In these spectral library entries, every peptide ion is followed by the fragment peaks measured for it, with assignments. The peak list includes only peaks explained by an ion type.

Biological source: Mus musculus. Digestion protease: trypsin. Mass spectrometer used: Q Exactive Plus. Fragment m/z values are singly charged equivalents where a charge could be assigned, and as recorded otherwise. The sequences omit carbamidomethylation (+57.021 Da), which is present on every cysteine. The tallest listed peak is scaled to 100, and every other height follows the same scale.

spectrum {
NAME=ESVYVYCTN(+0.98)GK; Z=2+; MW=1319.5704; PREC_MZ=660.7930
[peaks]
129.102|16.8 (y1-18)
130.086|10.1 (y1-17)
136.076|100.0 (imm(Y))
147.113|18.8 (y1)
186.124|7.5 (y2-18)
189.086|8.2 (a2)
199.072|28.4 (b2-18)
204.134|24.9 (y2)
217.081|12.4 (b2)
235.144|25.2 (internal-VY-28)
263.139|16.3 (internal-VY)
298.141|26.1 (b3-18)
301.151|7.2 (y3-18)
316.151|9.5 (b3)
319.160|24.5 (y3)
324.101|12.1 (internal-YC)
377.113|5.8 (internal-CTN(+0.98))
402.196|11.2 (y4-18)
420.208|23.7 (y4)
461.202|11.9 (b4-18)
580.234|16.1 (y5)
743.302|46.8 (y6)
842.363|23.2 (y7)
1005.429|16.1 (y8)
}
ID confidence: secure, 99%